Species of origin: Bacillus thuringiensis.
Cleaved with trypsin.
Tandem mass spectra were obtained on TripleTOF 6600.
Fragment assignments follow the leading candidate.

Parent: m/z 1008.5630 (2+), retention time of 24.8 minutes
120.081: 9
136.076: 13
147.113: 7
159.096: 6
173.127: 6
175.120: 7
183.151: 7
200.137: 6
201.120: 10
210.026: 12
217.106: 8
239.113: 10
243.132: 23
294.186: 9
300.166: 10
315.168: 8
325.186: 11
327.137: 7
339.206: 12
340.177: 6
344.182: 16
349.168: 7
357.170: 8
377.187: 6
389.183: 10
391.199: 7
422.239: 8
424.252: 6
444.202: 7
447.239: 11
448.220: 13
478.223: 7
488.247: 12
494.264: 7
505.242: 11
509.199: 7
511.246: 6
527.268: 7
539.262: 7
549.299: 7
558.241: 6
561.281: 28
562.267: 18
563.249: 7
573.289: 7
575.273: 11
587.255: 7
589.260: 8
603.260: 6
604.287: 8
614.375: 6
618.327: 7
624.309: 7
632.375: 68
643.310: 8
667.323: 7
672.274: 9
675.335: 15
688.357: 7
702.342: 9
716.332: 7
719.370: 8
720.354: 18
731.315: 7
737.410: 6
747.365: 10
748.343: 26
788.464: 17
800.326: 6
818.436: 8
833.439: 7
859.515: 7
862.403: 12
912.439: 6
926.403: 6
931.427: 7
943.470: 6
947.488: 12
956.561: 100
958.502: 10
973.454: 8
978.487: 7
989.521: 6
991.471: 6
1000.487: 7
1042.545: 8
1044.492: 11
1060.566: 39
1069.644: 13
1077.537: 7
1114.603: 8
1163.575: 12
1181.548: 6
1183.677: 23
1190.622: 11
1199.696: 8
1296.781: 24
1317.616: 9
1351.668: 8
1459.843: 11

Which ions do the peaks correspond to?
120.081 imm F | 136.076 imm Y | 147.113 y1 | 243.132 b2 | 294.186 y2 | 315.168 internal TVN | 325.186 internal NIP | 344.182 b3 | 391.199 internal NYL | 422.239 y3 | 505.242 internal NYLN | 632.375 y5 | 702.342 b6-18 | 720.354 b6 | 788.464 y7 | 833.439 b7 | 859.515 y8 | 947.488 b8 | 956.561 y9 | 1042.545 b9-18 | 1060.566 b9 | 1069.644 y10 | 1183.677 y11 | 1296.781 y12 | 1459.843 y13

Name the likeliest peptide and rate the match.
IETVNYLNIPAGVPIQFK
How sure: confident

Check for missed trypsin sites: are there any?
None present.

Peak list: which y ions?
y1, y2, y3, y5, y7, y8, y9, y10, y11, y12 and y13.

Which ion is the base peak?
m/z 956.561 is labelled y9, which refers to the last 9 residues (PAGVPIQFK), charge 1+.